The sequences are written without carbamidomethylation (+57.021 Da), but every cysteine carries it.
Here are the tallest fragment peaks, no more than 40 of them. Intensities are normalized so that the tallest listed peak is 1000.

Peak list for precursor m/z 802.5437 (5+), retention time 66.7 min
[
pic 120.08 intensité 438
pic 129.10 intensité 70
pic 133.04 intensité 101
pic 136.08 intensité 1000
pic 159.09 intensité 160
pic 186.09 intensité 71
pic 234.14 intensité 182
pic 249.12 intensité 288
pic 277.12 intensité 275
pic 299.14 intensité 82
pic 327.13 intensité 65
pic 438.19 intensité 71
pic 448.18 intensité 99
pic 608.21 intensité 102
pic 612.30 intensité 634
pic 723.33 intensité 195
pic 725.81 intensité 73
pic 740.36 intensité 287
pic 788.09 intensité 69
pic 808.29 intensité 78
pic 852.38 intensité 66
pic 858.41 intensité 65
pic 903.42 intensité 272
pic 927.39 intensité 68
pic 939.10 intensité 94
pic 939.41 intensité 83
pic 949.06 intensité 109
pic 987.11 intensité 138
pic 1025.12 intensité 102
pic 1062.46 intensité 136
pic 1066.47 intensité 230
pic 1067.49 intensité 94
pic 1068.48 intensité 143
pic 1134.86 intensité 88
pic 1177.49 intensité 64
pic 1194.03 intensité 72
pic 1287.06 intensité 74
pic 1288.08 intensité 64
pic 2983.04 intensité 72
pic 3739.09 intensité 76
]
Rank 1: FEGNCAEQDGSGWWMNKCHAGHLNGVYYQGGTYSK
Estimated confidence: 90%
PTMs: only the fixed ones; Error: -0.4 ppm; Explained intensity: 72%; Bonds covered: 10 of 34; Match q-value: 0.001; Species: Homo sapiens; Residues the ladder does not order: F1-E2, G3-N4, A6-E7, D9-V26, G30-Y33, S34-K35
Annotated peaks:
mz,ion
120.08,immonium F
129.10,y1-H2O
133.04,immonium C(cam)
136.08,immonium Y
159.09,immonium W
234.14,y2
249.12,a2
277.12,b2
299.14,internal-YY-CO
327.13,internal-YY
448.18,b4
608.21,b5
612.30,y6
723.33,y7-NH3
740.36,y7
808.29,b7
903.42,y8
1025.12,y27+++
1066.47,y9

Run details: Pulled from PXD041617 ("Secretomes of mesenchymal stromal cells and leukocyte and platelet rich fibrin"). The sample was obtained from Homo sapiens. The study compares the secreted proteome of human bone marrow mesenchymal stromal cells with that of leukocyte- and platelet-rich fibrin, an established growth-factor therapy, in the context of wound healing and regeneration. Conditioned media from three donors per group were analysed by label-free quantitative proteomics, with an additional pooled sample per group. Recorded for this sample: material: L-PRF conditioned medium; extract: conditioned medium, 3 kDa ultrafiltration. The protease here was trypsin. The spectra come from LTQ Orbitrap Elite, and fragmentation was by HCD.